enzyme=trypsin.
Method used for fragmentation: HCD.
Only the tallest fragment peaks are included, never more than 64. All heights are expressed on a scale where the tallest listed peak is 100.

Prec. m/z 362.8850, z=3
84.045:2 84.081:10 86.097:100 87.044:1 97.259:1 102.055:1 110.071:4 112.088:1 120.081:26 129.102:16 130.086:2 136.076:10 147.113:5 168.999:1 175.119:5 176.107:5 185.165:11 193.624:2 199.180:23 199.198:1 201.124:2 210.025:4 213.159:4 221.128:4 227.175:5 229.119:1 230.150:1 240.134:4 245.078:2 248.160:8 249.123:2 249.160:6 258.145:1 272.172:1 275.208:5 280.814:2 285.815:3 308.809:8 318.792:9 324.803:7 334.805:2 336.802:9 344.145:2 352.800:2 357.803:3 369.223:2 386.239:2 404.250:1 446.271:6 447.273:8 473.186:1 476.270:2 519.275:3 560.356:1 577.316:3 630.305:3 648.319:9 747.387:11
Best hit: ILIVEDEKK (prob. 99%)
Mods: none
Molecular formula: C49H87N11O16
Calculated monoisotopic mass: 1085.6332 Da
Bonds covered: 7 of 8
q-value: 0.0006
Peak assignments: 84.045 imm(E-H2O), 84.081 imm(K-NH3), 86.097 imm(L/I), 102.055 imm(E), 129.102 y1-H2O, 130.086 y1-NH3, 147.113 y1, 185.165 IV-CO internal, 193.624 y3-H2O 2+, 199.180 a2, 201.124 VE-CO internal, 213.159 IV internal, 227.175 b2, 229.119 VE internal, 230.150 EK-CO internal, 240.134 EK-H2O internal, 245.078 ED internal, 258.145 EK internal, 275.208 y2, 344.145 VED internal, 386.239 y3-H2O, 404.250 y3, 473.186 VEDE internal, 519.275 y4, 630.305 y5-H2O, 648.319 y5, 747.387 y6